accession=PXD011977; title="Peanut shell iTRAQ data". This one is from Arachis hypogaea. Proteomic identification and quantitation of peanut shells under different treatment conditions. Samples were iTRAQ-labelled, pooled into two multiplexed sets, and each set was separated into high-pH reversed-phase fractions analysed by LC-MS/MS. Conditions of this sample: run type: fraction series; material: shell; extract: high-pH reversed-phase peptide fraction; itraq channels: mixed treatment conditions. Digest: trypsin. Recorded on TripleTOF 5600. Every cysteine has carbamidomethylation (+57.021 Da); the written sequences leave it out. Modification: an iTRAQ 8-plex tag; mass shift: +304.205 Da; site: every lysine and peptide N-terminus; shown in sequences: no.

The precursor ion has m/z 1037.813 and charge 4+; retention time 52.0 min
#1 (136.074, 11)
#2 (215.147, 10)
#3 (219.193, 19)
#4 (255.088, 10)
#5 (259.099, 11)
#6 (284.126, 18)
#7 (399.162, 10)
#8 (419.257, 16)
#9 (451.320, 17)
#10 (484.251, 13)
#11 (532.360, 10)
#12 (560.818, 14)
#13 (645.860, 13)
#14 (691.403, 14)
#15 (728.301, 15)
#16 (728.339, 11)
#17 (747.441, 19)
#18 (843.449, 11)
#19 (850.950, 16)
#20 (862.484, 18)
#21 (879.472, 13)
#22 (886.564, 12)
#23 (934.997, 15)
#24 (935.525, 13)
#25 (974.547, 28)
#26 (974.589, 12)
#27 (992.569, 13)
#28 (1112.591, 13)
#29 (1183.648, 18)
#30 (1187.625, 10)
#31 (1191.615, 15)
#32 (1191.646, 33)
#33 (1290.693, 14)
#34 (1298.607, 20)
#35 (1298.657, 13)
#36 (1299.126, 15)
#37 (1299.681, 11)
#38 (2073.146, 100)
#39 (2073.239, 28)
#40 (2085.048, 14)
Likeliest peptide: EGSITSIQAVYVPADDLTDPAPATTFAHLDATTVLSR - high, 90%
Theoretical neutral mass: 4147.1268 Da; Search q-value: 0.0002; Observed mass: 4147.223 Da; Residues the ladder does not order: E1-I4, T5-S6, Q8-A9, V10-V12, P13-L17, T18-D19, P20-A21, P22-F26, H28-D30, A31-R37
Fragment matches: 747.441 is y7, 1112.591 is y10, 1183.648 is y11, 850.950 is y16^2, 934.997 is y18^2, 2085.048 is y20, 1298.657 is y25^2, 691.403 is b4, 879.472 is b6, 992.569 is b7, 1191.646 is b9, 974.547 is b7-18, 284.126 is int(PAD), 136.074 is immonium Y